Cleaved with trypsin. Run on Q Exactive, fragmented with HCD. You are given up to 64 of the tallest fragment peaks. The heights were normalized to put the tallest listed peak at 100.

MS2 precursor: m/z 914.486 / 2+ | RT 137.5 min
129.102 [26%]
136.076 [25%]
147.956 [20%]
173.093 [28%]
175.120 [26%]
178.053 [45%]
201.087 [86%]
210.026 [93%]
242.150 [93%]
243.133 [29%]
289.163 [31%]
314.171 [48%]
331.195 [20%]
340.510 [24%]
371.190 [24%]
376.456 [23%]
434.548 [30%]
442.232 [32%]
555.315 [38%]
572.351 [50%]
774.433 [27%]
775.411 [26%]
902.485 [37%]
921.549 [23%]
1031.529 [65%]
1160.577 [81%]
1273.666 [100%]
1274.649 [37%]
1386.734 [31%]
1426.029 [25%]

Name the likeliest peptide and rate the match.
1. AELQLLEEQCVGLINR: 0.99

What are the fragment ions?
a2 (173.09) | y1 (175.12) | b2 (201.09) | internal LQ (242.15) | internal EL (243.13) | y2 (289.16) | b3 (314.17) | b4 (442.23) | b5 (555.32) | y5 (572.35) | y7 (774.43) | y8 (902.49) | y9 (1031.53) | y10 (1160.58) | y11 (1273.67) | y12 (1386.73)

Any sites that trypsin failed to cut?
No missed sites.